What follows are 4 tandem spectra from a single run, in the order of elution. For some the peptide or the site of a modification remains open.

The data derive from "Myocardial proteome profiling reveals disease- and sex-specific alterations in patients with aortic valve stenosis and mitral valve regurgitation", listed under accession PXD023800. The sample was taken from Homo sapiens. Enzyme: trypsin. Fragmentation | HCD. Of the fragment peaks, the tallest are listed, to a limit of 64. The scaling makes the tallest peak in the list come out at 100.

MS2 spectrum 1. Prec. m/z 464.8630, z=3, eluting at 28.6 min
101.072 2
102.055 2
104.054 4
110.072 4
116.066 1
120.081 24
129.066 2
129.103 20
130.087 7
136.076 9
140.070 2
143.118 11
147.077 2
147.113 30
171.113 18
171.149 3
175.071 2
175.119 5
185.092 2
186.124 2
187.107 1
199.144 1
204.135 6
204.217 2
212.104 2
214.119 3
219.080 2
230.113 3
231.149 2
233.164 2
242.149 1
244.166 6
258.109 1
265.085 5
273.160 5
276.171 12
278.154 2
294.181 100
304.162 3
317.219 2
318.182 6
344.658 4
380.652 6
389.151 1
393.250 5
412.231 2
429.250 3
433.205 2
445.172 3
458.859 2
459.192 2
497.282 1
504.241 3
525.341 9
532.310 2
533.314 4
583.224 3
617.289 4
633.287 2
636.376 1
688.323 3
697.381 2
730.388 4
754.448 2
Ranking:
1. VQHELDEAEER with a calcium ion in place of two protons (+37.947 Da); the site is not settled [0.40]
Fragment matches: {"380.652": "b6^2+", "175.119": "y1", "110.072": "imm. H", "504.241": "y4", "445.172": "b7^2+", "304.162": "y2", "583.224": "y9^2+", "101.072": "imm. Q", "633.287": "y5", "102.055": "imm. E", "433.205": "y3", "459.192": "p-17^3+", "458.859": "p-18^3+", "389.151": "y9^3+"}

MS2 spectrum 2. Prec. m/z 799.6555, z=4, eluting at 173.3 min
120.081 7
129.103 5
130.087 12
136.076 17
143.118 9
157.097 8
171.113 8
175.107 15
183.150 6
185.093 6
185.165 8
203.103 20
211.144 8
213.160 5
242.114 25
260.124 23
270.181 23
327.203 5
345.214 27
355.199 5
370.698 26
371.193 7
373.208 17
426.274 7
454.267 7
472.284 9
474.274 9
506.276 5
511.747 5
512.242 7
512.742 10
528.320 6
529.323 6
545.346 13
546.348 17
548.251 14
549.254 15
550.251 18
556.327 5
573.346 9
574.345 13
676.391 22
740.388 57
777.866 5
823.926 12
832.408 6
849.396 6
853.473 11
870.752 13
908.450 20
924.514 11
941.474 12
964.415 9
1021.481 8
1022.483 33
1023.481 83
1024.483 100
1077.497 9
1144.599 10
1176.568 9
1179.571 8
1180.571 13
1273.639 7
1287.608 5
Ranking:
1. TTGIVLDSGDGVTHN[Ammonia-loss]VPIYEGYALPHAIM[Oxidation]R [0.35]
Fragment matches: {"740.388": "y6", "345.214": "a4", "370.698": "y6^2+", "242.114": "b3-18", "260.124": "b3", "270.181": "int(GIV)", "676.391": "y6-64", "203.103": "b2", "136.076": "imm. Y", "373.208": "b4", "175.107": "a2", "823.926": "y14^2+", "853.473": "y7", "924.514": "y8", "1144.599": "y10", "1176.568": "y21^2+", "1273.639": "y11", "454.267": "b5-18", "185.093": "b2-18", "506.276": "y4", "355.199": "b4-18"}

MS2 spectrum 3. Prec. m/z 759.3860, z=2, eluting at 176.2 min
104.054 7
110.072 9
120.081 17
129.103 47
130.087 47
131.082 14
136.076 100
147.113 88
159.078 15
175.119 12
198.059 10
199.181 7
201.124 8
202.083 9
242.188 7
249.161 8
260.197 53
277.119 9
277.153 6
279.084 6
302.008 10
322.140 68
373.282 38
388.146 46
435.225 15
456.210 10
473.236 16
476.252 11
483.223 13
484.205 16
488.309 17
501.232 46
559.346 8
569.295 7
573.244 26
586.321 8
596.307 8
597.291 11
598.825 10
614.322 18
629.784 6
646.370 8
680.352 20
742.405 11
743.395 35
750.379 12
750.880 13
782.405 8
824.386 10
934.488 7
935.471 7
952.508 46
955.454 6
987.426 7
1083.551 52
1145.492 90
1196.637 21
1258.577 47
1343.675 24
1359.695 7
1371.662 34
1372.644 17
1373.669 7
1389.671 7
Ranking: none found

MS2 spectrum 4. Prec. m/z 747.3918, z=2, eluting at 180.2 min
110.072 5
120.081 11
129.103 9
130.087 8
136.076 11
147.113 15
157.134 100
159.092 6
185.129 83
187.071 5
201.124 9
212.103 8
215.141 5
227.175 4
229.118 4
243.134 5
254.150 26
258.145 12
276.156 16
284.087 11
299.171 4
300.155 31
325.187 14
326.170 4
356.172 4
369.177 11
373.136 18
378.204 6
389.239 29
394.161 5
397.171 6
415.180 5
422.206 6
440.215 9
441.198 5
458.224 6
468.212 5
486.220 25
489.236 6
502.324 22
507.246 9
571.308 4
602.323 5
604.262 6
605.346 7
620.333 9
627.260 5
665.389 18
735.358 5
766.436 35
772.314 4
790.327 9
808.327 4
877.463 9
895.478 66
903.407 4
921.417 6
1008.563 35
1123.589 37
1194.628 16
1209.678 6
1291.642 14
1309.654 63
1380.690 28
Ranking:
1. LAS[Formyl]ADIETYLLEK [0.90]
Chemical formula: C67H108N14O24
Calculated mass: 1492.7661 Da
Error: +2.0 ppm
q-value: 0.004
Fragment matches: {"157.134": "a2", "185.129": "b2", "895.478": "y7", "1309.654": "y11", "1123.589": "y9", "766.436": "y6", "1008.563": "y8", "300.155": "b3", "389.239": "y3", "1380.690": "y12", "486.220": "b5", "502.324": "y4", "665.389": "y5", "373.136": "int(AS[Formyl]AD)", "1194.628": "y10", "276.156": "y2", "147.113": "y1", "1291.642": "y11-18", "258.145": "y2-18", "136.076": "imm. Y", "877.463": "y7-18", "507.246": "int(IETY)", "201.124": "int(DI-28)", "129.103": "y1-18", "130.087": "y1-17", "378.204": "int(TYL)", "458.224": "a5", "187.071": "int(AS[Formyl])", "394.161": "int(ETY)", "243.134": "int(IE)", "215.141": "int(IE-28)", "415.180": "int(S[Formyl]ADI)", "468.212": "b5-18", "227.175": "int(LL)", "229.118": "int(DI)"}